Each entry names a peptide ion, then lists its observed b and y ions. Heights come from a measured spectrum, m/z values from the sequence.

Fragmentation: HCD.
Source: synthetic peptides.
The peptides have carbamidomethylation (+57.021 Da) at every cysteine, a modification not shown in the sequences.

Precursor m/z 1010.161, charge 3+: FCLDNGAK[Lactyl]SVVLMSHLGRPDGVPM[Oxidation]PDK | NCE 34
[
147.113 = 309 = y1
262.140 = 117 = y2
359.193 = 1000 = y3
582.771 = 97 = b10(2+)
603.281 = 677 = y5
759.371 = 164 = y7
883.440 = 167 = y16(2+)
932.974 = 183 = y17(2+)
971.450 = 94 = y9
982.508 = 160 = y18(2+)
1026.024 = 210 = y19(2+)
1126.082 = 143 = y20(2+)
1184.573 = 109 = y11
1190.112 = 102 = y22(2+)
1247.133 = 91 = y23(2+)
1297.657 = 160 = y12
1304.646 = 135 = y24(2+)
1361.189 = 103 = y25(2+)
1384.172 = 130 = b25(2+)
1521.748 = 184 = y14
]

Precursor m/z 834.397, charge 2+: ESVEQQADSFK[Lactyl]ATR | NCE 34
[
175.119 = 267 = y1
217.082 = 158 = b2
276.167 = 148 = y2
316.150 = 114 = b3
347.204 = 289 = y3
445.193 = 70 = b4
547.320 = 220 = y4
573.251 = 42 = b5
694.388 = 132 = y5
701.310 = 28 = b6
781.420 = 592 = y6
896.447 = 644 = y7
967.484 = 1000 = y8
1095.543 = 837 = y9
1223.601 = 486 = y10
1352.644 = 343 = y11
]

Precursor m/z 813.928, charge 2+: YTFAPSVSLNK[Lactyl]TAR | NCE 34
[
175.119 = 57 = y1
246.156 = 18 = y2
265.118 = 124 = b2
347.204 = 27 = y3
412.187 = 51 = b3
483.224 = 28 = b4
547.320 = 20 = y4
572.820 = 90 = y10(2+)
608.338 = 7 = y11(2+)
661.363 = 81 = y5
766.377 = 8 = b7
774.447 = 52 = y6
861.479 = 259 = y7
960.547 = 86 = y8
1047.579 = 133 = y9
1144.632 = 1000 = y10
1215.669 = 126 = y11
1362.738 = 69 = y12
]

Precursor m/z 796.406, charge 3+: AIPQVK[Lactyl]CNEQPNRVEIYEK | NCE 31
[
147.113 = 1000 = y1
185.128 = 540 = b2
276.155 = 887 = y2
439.219 = 213 = y3
509.308 = 28 = b5
552.303 = 120 = y4
574.309 = 131 = y9(2+)
638.338 = 254 = y10(2+)
669.330 = 89 = b11(2+)
681.345 = 385 = y5
702.859 = 51 = y11(2+)
709.424 = 135 = b6
869.455 = 53 = b7
939.954 = 79 = y14(2+)
989.489 = 77 = y15(2+)
1050.558 = 28 = y8
1147.611 = 509 = y9
1275.669 = 82 = y10
]

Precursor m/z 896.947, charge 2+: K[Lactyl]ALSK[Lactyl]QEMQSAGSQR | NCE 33
[
175.119 = 1000 = y1
272.160 = 470 = b2
385.245 = 583 = b3
447.231 = 352 = y4
518.268 = 285 = y5
605.300 = 324 = y6
733.359 = 377 = y7
864.399 = 563 = y8
993.442 = 702 = y9
1121.500 = 739 = y10
1321.616 = 517 = y11
1408.649 = 517 = y12
1521.733 = 486 = y13
]

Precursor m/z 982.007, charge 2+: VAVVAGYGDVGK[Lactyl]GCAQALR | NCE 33
[
171.113 = 598 = b2
175.119 = 197 = y1
270.181 = 1000 = b3
288.203 = 77 = y2
359.240 = 133 = y3
369.250 = 138 = b4
440.287 = 64 = b5
487.299 = 111 = y4
497.308 = 70 = b6
516.766 = 19 = y9(2+)
558.336 = 101 = y5
623.327 = 14 = b13(2+)
660.372 = 35 = b7
733.856 = 13 = y13(2+)
775.388 = 90 = y7
832.420 = 40 = b9
975.504 = 42 = y8
1032.526 = 154 = y9
1245.647 = 23 = b13
1303.642 = 226 = y12
1523.727 = 272 = y14
]

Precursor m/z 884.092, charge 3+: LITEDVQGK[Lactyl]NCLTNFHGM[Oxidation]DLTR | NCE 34
[
175.119 = 732 = y1
227.175 = 1000 = b2
276.167 = 142 = y2
328.223 = 237 = b3
389.251 = 677 = y3
423.200 = 54 = y7(2+)
504.278 = 220 = y4
553.756 = 67 = y9(2+)
572.293 = 238 = b5
604.280 = 99 = y10(2+)
651.313 = 81 = y5
660.822 = 64 = y11(2+)
671.361 = 53 = b6
708.334 = 786 = y6
845.393 = 581 = y7
926.427 = 82 = y15(2+)
992.462 = 279 = y8
1106.505 = 323 = y9
1207.552 = 437 = y10
1320.636 = 139 = y11
1330.631 = 94 = b11
]

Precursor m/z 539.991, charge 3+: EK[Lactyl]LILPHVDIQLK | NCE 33
[
147.113 = 103 = y1
260.197 = 89 = y2
330.166 = 111 = b2
388.255 = 32 = y3
426.751 = 580 = y7(2+)
443.250 = 48 = b3
452.269 = 5 = b7(2+)
475.277 = 1000 = y8(2+)
501.340 = 98 = y4
531.819 = 219 = y9(2+)
556.334 = 23 = b4
588.361 = 56 = y10(2+)
616.366 = 157 = y5
644.903 = 86 = y11(2+)
669.418 = 15 = b5
715.435 = 296 = y6
744.961 = 9 = y12(2+)
852.494 = 180 = y7
949.547 = 493 = y8
1062.631 = 65 = y9
1175.715 = 10 = y10
1230.709 = 5 = b10
]

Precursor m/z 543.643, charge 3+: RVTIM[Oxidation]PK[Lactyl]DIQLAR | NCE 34
[
175.119 = 379 = y1
246.156 = 96 = y2
309.176 = 56 = b5(2+)
357.224 = 165 = b3
359.240 = 110 = y3
470.309 = 976 = b4
487.299 = 370 = y4
506.793 = 260 = y8(2+)
600.383 = 334 = y5
617.344 = 559 = b5
715.410 = 1000 = y6
915.526 = 190 = y7
1012.579 = 787 = y8
1029.540 = 133 = b8
]

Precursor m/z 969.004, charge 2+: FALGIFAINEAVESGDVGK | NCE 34
[
147.113 = 106 = y1
204.134 = 386 = y2
219.113 = 831 = b2
303.203 = 415 = y3
332.197 = 276 = b3
389.218 = 1000 = b4
418.230 = 149 = y4
475.251 = 303 = y5
502.302 = 226 = b5
562.283 = 716 = y6
691.326 = 450 = y7
720.408 = 78 = b7
790.394 = 421 = y8
861.431 = 390 = y9
990.474 = 146 = y10
1104.517 = 521 = y11
1217.601 = 312 = y12
1288.638 = 296 = y13
1435.706 = 344 = y14
1605.812 = 72 = y16
]